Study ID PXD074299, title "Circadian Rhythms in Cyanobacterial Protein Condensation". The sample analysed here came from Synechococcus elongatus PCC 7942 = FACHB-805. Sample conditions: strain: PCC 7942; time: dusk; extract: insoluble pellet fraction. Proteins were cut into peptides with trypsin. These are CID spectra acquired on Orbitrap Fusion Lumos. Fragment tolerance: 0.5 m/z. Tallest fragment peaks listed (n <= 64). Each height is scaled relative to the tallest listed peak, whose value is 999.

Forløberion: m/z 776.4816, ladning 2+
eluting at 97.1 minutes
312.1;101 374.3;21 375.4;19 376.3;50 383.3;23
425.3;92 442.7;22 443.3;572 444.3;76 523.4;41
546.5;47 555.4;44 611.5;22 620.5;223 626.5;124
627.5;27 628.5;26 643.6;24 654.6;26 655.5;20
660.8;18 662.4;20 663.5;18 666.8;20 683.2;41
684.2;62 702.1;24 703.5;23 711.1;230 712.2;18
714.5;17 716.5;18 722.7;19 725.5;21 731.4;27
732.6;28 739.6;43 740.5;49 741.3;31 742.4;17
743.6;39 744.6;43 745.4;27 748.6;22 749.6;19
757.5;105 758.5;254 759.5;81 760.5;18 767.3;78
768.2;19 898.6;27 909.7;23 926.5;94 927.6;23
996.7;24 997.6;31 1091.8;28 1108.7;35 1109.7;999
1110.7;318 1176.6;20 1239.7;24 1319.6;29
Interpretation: [+229.1629]-VLLAPGESIPLTL
Confidence: high, 99%
Chemical formula: C70[13C]4H127N14[15N]O20
Precursor mass error: +0.0 ppm
Explained intensity: 53%
Bond coverage: 6 of 12
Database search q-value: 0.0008
Protein: SLH domain-containing protein (sek0027, Q8GMR4)
Protein's organism: Synechococcus elongatus
Measured neutral mass: 1550.949 Da
Fragment assignments:
312.1;101(?) 374.3;21(?) 375.4;19(?) 376.3;50(?) 383.3;23(?)
425.3;92(y4-H2O) 442.7;22(?) 443.3;572(y4) 444.3;76(y4 M+1) 523.4;41(?)
546.5;47(?) 555.4;44(b3) 611.5;22(?) 620.5;223(?) 626.5;124(b4)
627.5;27(b4 M+1) 628.5;26(?) 643.6;24(y6) 654.6;26(?) 655.5;20(?)
660.8;18(?) 662.4;20(?) 663.5;18(?) 666.8;20(?) 683.2;41(?)
684.2;62(?) 702.1;24(?) 703.5;23(?) 711.1;230(?) 712.2;18(?)
714.5;17(?) 716.5;18(?) 722.7;19(?) 725.5;21(?) 731.4;27(?)
732.6;28(?) 739.6;43(?) 740.5;49(?) 741.3;31(?) 742.4;17(?)
743.6;39(?) 744.6;43(?) 745.4;27(?) 748.6;22(?) 749.6;19(?)
757.5;105(?) 758.5;254(?) 759.5;81(?) 760.5;18(?) 767.3;78(?)
768.2;19(?) 898.6;27(?) 909.7;23(b7) 926.5;94(y9) 927.6;23(y9 M+1)
996.7;24(b8) 997.6;31(y10) 1091.8;28(b9-H2O) 1108.7;35(?) 1109.7;999(b9)
1110.7;318(y11) 1176.6;20(?) 1239.7;24(?) 1319.6;29(?)